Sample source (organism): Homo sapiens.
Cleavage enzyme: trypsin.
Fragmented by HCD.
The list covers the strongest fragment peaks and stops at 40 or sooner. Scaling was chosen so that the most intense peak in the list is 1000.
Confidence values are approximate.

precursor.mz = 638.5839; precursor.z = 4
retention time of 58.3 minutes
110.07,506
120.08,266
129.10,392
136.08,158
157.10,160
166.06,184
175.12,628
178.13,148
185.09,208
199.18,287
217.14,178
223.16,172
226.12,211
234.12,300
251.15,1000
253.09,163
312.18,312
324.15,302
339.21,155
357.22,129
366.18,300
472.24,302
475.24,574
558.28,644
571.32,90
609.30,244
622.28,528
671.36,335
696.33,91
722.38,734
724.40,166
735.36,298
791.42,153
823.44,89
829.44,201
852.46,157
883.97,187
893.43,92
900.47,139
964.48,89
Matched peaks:
175.12  y1
312.18  y2
475.24  y3
622.28  y4
735.36  y5
893.43  y7
964.48  y8
823.44  y14++
251.15  b2
366.18  b3
722.38  b6
558.28  y4-CH4SO
671.36  y5-CH4SO
829.44  y7-CH4SO
900.47  b17-NH3++
223.16  a2
157.10  internal PS-CO
185.09  internal PS
253.09  internal HD
357.22  internal DKL
472.24  internal DKLD
110.07  imm. H
136.08  imm. Y
Sequences that fit: {"LHDKLDPSPLRDTVASALM[+15.9949]YHR": "almost certain"}
Modifications: oxidation on M19 | Precursor mass error: +2.0 ppm | Share of listed intensity explained: 69% | Cleavages seen: 11 of 21 | From protein: Kelch-like protein 22 (KLHL22, Q53GT1) | Residues: 257-278 | Order not fixed by the main ion series: L1-H2, K4-D6, P7-S8, P9-V14, S16-A17